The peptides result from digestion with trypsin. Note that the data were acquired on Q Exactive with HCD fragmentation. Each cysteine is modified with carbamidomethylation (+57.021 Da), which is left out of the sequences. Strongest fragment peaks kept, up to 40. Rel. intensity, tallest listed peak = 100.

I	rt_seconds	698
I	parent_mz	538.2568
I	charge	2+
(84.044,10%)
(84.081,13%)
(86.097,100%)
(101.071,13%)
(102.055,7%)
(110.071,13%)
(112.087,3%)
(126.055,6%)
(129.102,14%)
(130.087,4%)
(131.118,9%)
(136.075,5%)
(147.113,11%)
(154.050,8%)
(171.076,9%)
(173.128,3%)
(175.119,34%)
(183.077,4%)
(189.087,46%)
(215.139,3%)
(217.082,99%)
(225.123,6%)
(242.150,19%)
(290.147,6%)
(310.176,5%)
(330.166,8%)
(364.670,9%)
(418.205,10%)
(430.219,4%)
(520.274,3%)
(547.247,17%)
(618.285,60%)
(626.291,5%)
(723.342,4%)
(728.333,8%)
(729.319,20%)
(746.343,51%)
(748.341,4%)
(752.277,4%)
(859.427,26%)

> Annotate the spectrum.
175.119	y1
290.147	y2
418.205	y3
547.247	y4
618.285	y5
746.343	y6
859.427	y7
430.219	y7^2+
217.082	b2
330.166	b3
728.333	y6-H2O
729.319	y6-NH3
364.670	y6-H2O^2+
189.087	a2
242.150	internal IQ
84.044	immonium E-H2O
86.097	immonium L/I
101.071	immonium Q
102.055	immonium E
112.087	immonium R-NH3

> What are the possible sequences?
SEIQAEQDR (0.99)

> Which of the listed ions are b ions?
b2 and b3.

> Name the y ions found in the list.
y1, y2, y3, y4, y5, y6 and y7.